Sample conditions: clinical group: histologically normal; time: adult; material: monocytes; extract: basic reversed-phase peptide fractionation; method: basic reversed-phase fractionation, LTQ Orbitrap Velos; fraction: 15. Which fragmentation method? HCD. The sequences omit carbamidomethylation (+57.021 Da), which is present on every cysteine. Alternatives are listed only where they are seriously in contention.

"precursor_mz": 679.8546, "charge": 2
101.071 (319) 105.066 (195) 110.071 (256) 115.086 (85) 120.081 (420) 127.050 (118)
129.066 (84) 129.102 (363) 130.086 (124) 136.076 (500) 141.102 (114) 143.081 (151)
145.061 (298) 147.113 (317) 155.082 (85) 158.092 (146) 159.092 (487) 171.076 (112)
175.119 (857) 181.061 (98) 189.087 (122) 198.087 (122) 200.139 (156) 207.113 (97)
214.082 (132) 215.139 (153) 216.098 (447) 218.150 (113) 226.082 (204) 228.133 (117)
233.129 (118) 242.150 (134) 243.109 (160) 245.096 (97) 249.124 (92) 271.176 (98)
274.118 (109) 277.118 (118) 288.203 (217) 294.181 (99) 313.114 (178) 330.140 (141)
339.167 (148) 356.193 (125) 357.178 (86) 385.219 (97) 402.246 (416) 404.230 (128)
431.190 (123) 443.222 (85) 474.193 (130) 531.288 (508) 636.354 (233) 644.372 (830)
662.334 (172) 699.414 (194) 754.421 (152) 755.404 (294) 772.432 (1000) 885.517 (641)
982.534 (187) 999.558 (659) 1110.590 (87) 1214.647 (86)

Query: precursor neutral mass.
The neutral mass is 1357.695 Da, from (m/z − 1.00728) × 2.

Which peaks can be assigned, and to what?
175.119,y1 +R
288.203,y2 +L
402.246,y3 +N
531.288,y4 +E
644.372,y5 +L
772.432,y6 +Q
885.517,y7 +L
999.558,y8 +N
1214.647,y10 +SQ
145.061,b1 +[Carbamyl]-T
474.193,b4 +SQN
158.092,y1-17
271.176,y2-17
385.219,y3-17
754.421,y6-18
755.404,y6-17
982.534,y8-17
1110.590,y9-17
214.082,b2-18
198.087,int. SQ-18
200.139,int. NL-28
216.098,int. SQ
228.133,int. NL
242.150,int. LQ
243.109,int. QN
330.140,int. SQN
339.167,int. LEN-18
356.193,int. QNL
357.178,int. LEN
443.222,int. SQNL
101.071,imm Q

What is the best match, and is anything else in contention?
#1 [Carbamyl]-TSQNLQLENLR (secure)